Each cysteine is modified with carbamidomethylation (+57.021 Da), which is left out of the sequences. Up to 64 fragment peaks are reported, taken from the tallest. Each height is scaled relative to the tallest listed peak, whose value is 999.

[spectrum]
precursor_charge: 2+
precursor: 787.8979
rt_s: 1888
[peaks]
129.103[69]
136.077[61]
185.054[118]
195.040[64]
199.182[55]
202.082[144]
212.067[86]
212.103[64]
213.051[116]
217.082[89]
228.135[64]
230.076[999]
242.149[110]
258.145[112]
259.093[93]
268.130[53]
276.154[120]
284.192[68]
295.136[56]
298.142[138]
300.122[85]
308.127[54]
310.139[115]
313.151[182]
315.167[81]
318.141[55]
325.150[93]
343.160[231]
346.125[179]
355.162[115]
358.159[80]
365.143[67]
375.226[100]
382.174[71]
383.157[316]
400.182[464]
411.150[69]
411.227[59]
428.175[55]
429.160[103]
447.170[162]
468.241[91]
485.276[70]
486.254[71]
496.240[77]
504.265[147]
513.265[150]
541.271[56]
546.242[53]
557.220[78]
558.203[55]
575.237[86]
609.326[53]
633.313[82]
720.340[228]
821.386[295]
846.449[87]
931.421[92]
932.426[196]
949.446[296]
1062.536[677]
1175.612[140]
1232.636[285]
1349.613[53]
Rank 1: DNLGIIQTSEEVEK
Conf.: near certain
PTMs: none; Calculated mass: 1573.7835 Da; Precursor error: -1.4 ppm; Matched intensity: 73%; Bond coverage: 11 of 13; Protein's organism: Oryctolagus cuniculus; Observed mass: 1573.781 Da; Stretches of unproven order: D1-N2, E13-K14
Identified fragments: 129.10 = y1-H2O, 202.08 = a2, 212.07 = b2-H2O, 213.05 = b2-NH3, 217.08 = int SE, 228.14 = int NL, 230.08 = b2, 242.15 = int IQ, 258.15 = y2-H2O, 259.09 = int EE, 276.15 = y2, 315.17 = a3, 325.15 = b3-H2O, 343.16 = b3, 346.13 = int SEE, 358.16 = int EEV, 375.23 = y3, 382.17 = b4-H2O, 383.16 = b4-NH3, 400.18 = b4, 447.17 = int TSEE, 486.25 = y4-H2O, 496.24 = b5-NH3, 504.27 = y4, 513.27 = b5, 609.33 = b6-NH3, 633.31 = y5, 720.34 = y6, 821.39 = y7, 932.43 = y8-NH3, 949.45 = y8, 1062.54 = y9, 1175.61 = y10, 1232.64 = y11

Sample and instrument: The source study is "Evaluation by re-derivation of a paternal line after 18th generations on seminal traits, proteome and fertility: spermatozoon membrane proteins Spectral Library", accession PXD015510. The sample is from Oryctolagus cuniculus cuniculus. The proteins were cleaved with trypsin. Source instrument: TripleTOF 5600.